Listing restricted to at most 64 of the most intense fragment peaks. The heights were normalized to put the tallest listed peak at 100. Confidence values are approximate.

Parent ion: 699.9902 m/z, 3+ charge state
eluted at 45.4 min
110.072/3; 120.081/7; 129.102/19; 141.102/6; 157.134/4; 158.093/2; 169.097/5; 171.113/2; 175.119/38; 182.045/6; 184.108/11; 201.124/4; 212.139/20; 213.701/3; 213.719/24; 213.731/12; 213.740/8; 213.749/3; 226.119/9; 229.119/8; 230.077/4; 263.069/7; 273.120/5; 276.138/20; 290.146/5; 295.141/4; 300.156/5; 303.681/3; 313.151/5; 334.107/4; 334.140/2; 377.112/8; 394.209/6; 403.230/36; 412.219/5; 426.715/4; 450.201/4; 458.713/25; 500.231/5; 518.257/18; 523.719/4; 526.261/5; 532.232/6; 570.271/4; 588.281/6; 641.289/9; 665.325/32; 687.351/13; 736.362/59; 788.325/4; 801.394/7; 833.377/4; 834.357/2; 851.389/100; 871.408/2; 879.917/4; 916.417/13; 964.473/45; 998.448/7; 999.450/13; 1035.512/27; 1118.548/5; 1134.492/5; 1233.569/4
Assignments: immonium F 120.081 | PA-CO internal 141.102 | y(1)-NH3 158.093 | PA internal 169.097 | y(1) 175.119 | LD-CO internal 201.124 | b(2)-CH4SO 212.139 | PAG internal 226.119 | LD internal 229.119 | ND internal 230.077 | DM(+15.99) internal 263.069 | y(2)-NH3 273.120 | b(2) 276.138 | y(2) 290.146 | ALD internal 300.156 | PAGS internal 313.151 | DM(+15.99)A internal 334.107 | DAF internal 334.140 | NDM(+15.99) internal 377.112 | y(3) 403.230 | PAGSV internal 412.219 | b(9)-NH3²⁺ 450.201 | b(9)²⁺ 458.713 | y(4) 518.257 | b(10)-NH3²⁺ 523.719 | PAGSVN internal 526.261 | b(10)²⁺ 532.232 | b(6)-H2O 570.271 | b(6) 588.281 | y(5) 665.325 | b(7) 687.351 | y(6) 736.362 | b(8) 801.394 | y(7)-H2O 833.377 | y(7)-NH3 834.357 | y(7) 851.389 | b(9) 916.417 | y(8) 964.473 | b(10)-CH4SO 999.450 | y(9) 1035.512 | y(10)-CH4SO 1118.548 | b(11) 1134.492 | y(11)-CH4SO 1233.569
Proposed peptide: M(+15.99)KPAGSVNDM(+15.99)ALDAFDLDR (very high, 98%)
Elemental formula: C87H140N24O32S2
Precursor error: -0.9 ppm
Matched intensity: 81%
Cleavages seen: 14 of 18
Organism: Homo sapiens
Order not shown by the fragments: M1-K2, P3-S6

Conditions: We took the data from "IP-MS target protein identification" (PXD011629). Sample details: material: SDS-PAGE gel band of immunoprecipitate; treatment: immunoprecipitation with monoclonal antibody; extract: antibody pull-down, in-gel digest. enzyme=trypsin. The spectra were recorded with HCD fragmentation.